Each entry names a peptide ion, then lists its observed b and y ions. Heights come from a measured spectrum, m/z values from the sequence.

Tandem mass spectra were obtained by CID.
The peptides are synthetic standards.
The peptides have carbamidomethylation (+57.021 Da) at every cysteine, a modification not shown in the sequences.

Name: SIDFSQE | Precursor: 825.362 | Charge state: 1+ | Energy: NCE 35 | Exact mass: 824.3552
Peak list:
{276.1190, 186} "y2"
{316.1503, 237} "b3"
{363.1510, 587} "y3"
{463.2187, 412} "b4"
{510.2195, 392} "y4"
{550.2507, 464} "b5"
{625.2464, 855} "y5"
{678.3093, 1000} "b6"
$$$$

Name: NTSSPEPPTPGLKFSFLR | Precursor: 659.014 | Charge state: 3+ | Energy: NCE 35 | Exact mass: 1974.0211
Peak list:
{216.0979, 40} "b2"
{390.1619, 30} "b4"
{532.8162, 20} "y9^2"
{616.2573, 20} "b6"
{680.3928, 200} "y12^2"
{744.9141, 20} "y13^2"
{793.4405, 1000} "y14^2"
{836.9565, 320} "y15^2"
{880.4725, 400} "y16^2"
$$$$

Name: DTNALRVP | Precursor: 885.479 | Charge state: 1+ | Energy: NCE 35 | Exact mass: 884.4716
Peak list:
{331.1248, 10} "b3"
{371.2401, 20} "y3"
{402.1619, 80} "b4"
{484.3242, 20} "y4"
{515.2460, 80} "b5"
{555.3613, 30} "y5"
{669.4042, 20} "y6"
{770.4155, 1000} "b7"
$$$$

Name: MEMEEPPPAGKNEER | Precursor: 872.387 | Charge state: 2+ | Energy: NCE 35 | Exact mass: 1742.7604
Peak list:
{261.0904, 33} "b2"
{304.1616, 33} "y2"
{392.1308, 33} "b3"
{450.7303, 33} "y8^2"
{499.2567, 76} "y9^2"
{521.1735, 33} "b4"
{547.7831, 326} "y10^2"
{612.3044, 33} "y11^2"
{650.2160, 76} "b5"
{676.8257, 33} "y12^2"
{732.3635, 65} "y6"
{742.3459, 185} "y13^2"
{747.2688, 22} "b6"
{803.4006, 22} "y7"
{806.8672, 11} "y14^2"
{844.3215, 33} "b7"
{900.4534, 98} "y8"
{997.5061, 174} "y9"
{1012.4114, 22} "b9"
{1094.5588, 1000} "y10"
{1223.6014, 54} "y11"
{1352.6440, 22} "y12"
{1440.6134, 43} "b13"
{1569.6560, 22} "b14"
$$$$